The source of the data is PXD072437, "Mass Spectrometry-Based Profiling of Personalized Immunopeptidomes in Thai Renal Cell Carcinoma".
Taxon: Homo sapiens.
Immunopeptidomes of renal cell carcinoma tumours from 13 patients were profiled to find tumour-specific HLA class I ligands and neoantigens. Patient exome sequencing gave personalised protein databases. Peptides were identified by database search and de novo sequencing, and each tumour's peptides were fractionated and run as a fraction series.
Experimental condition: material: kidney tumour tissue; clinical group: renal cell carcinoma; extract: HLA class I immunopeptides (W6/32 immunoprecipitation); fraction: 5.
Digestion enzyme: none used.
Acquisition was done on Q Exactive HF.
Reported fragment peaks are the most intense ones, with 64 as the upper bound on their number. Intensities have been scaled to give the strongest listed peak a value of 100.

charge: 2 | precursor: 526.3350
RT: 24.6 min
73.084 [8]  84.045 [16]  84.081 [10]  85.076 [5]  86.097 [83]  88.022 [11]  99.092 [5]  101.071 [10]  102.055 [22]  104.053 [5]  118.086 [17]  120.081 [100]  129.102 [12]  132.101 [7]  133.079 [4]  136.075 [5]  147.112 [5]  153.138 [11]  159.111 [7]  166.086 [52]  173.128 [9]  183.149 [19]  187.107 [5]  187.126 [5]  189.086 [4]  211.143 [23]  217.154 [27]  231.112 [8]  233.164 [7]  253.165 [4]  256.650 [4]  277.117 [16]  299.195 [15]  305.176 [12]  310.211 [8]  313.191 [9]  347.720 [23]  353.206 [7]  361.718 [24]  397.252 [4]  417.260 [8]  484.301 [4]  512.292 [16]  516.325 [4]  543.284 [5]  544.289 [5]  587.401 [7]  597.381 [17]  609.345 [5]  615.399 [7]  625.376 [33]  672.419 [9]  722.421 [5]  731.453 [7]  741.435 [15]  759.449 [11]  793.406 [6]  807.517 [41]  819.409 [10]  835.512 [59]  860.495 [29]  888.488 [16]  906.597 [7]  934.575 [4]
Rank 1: IRNQLPLVV
Assignment confidence: 0.98
Modified residues: none | Elemental formula: C48H86N14O12 | Precursor error: +0.5 ppm | Share of listed intensity explained: 41% | Bonds covered: 5 of 8 | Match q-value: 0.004 | Protein match: Rabankyrin-5 (ANKFY1, Q9P2R3) | Location: 663-671 | Organism: Homo sapiens | Order not shown by the fragments: I1-Q4
Marked peaks:
73.084 [8][none]  84.045 [16][imm(Q-NH3)]  84.081 [10][none]  85.076 [5][none]  86.097 [83][imm(L/I)]  88.022 [11][none]  99.092 [5][none]  101.071 [10][imm(Q)]  102.055 [22][none]  104.053 [5][none]  118.086 [17][y(1)]  120.081 [100][none]  129.102 [12][none]  132.101 [7][none]  133.079 [4][none]  136.075 [5][none]  147.112 [5][none]  153.138 [11][none]  159.111 [7][none]  166.086 [52][none]  173.128 [9][none]  183.149 [19][none]  187.107 [5][none]  187.126 [5][none]  189.086 [4][none]  211.143 [23][none]  217.154 [27][y(2)]  231.112 [8][none]  233.164 [7][none]  253.165 [4][b(2)-NH3]  256.650 [4][b(4)^2+]  277.117 [16][none]  299.195 [15][none]  305.176 [12][none]  310.211 [8][PLV internal]  313.191 [9][b(5)^2+]  347.720 [23][none]  353.206 [7][b(6)-NH3^2+]  361.718 [24][b(6)^2+]  397.252 [4][none]  417.260 [8][none]  484.301 [4][a(4)]  512.292 [16][b(4)]  516.325 [4][none]  543.284 [5][none]  544.289 [5][none]  587.401 [7][none]  597.381 [17][a(5)]  609.345 [5][none]  615.399 [7][none]  625.376 [33][b(5)]  672.419 [9][none]  722.421 [5][b(6)]  731.453 [7][none]  741.435 [15][none]  759.449 [11][none]  793.406 [6][none]  807.517 [41][a(7)]  819.409 [10][none]  835.512 [59][b(7)]  860.495 [29][none]  888.488 [16][none]  906.597 [7][none]  934.575 [4][b(8)]